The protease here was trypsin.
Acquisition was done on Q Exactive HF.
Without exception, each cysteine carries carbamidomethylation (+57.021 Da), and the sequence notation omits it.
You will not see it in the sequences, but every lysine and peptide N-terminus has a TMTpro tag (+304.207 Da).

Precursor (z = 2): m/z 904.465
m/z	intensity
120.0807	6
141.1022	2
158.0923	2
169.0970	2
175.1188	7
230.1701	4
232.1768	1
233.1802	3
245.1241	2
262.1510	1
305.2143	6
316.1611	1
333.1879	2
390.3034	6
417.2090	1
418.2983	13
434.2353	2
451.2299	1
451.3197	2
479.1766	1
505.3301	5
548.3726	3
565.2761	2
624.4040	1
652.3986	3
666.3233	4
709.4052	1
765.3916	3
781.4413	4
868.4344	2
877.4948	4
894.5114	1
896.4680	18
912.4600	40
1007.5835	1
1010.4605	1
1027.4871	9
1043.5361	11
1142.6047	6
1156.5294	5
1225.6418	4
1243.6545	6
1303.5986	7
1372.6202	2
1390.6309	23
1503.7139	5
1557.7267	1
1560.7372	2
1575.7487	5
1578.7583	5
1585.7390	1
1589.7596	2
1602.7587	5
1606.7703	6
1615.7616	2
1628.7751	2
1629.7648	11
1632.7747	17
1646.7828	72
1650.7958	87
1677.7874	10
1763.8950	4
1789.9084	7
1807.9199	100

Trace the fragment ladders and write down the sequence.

A precursor at m/z 904.465 with charge 2+ means a neutral mass of 1806.915 Da.

y ladder, read from the C-terminal end, beginning with water plus a proton (19.018):
y1 175.1188: +156.1010 = R
y2 262.1510: +87.0322 = S
y3 333.1879: +71.0369 = A
y4 434.2353: +101.0474 = T
y5 565.2761: +131.0408 = M
y6 666.3233: +101.0472 = T
y7 765.3916: +99.0683 = V
y8 912.4600: +147.0684 = F
y9 1027.4871: +115.0271 = D
y10 1156.5294: +129.0423 = E
y11 1303.5986: +147.0692 = F
y12 1390.6309: +87.0323 = S
MH+ exceeds the last y ion by 417.29, corresponding to L/I with the terminal +304.21

b series, read from the N-terminus, beginning at a proton (1.007):
b1 418.2983: +417.2910 = L/I with the terminal +304.21
b2 505.3301: +87.0318 = S
b3 652.3986: +147.0685 = F
b4 781.4413: +129.0427 = E
b5 896.4680: +115.0267 = D
b6 1043.5361: +147.0681 = F
b7 1142.6047: +99.0686 = V
b8 1243.6545: +101.0498 = T

So the match is LSFEDFVTMTASR, and its mass works out to 1806.915 Da. The steps do not tell L from I, so the letters chosen there are not shown by the ladders.

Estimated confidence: 99%
Peak identities: 120.08: imm. F, 158.09: y1-NH3+, 175.12: y1+, 245.12: y2-NH3+, 262.15: y2+, 305.21: whole tag, 316.16: y3-NH3+, 333.19: y3+, 390.30: a1+, 417.21: y4-NH3+, 418.30: b1+, 434.24: y4+, 479.18: SFED internal, 505.33: b2+, 565.28: y5+, 624.40: a3+, 652.40: b3+, 666.32: y6+, 765.39: y7+, 781.44: b4+, 896.47: b5+, 912.46: y8+, 1010.46: y9-NH3+, 1027.49: y9+, 1043.54: b6+, 1142.60: b7+, 1156.53: y10+, 1225.64: b8-H2O+, 1243.65: b8+, 1303.60: y11+, 1372.62: y12-H2O+, 1390.63: y12+, 1807.92: p+